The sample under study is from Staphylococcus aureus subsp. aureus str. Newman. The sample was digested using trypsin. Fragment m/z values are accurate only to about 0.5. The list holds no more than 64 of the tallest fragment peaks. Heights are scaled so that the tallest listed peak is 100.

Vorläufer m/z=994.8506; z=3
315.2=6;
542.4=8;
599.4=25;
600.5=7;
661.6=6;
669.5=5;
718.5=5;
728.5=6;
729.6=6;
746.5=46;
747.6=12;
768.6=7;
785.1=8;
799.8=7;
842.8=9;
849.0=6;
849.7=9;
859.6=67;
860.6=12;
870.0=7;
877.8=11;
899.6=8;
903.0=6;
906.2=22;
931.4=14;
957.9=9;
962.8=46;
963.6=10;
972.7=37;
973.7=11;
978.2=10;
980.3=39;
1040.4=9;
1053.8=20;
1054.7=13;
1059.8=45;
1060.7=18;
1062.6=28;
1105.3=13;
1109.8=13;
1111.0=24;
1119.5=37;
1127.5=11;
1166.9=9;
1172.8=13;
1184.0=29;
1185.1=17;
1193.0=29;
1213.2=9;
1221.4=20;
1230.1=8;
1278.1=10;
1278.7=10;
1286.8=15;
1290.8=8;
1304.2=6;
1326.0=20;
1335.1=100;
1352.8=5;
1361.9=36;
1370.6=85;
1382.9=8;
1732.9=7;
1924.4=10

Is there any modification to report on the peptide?
No, there is none to report.

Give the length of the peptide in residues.
28 amino acid residues.

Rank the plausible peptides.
{"NFDVIHPLDAPYDAQGGLSILFGNIAPK": 0.99}

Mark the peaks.
y3 at 315.2 | y5 at 542.4 | y6 at 599.4 | y7 at 746.5 | y8 at 859.6 | y9 at 972.7 | y10 at 1059.8 | y11 at 1172.8 | y13 at 1286.8 | y18++ at 931.4 | b12 at 1382.9 | b14++ at 785.1 | b15++ at 849.0 | b16++ at 877.8 | b17++ at 906.2 | b18++ at 962.8 | b20++ at 1062.6 | b21++ at 1119.5 | b22++ at 1193.0 | b23++ at 1221.4 | b24++ at 1278.1 | b25++ at 1335.1 | b26++ at 1370.6 | y7-H2O at 728.5 | b20-H2O++ at 1053.8 | b25-H2O++ at 1326.0 | y6 13C at 600.5 | y7 13C at 747.6 | y8 13C at 860.6 | y9 13C at 973.7 | y10 13C at 1060.7

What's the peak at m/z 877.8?
That peak, m/z 877.8, is b16++: the first 16 residues (NFDVIHPLDAPYDAQG), charge 2+.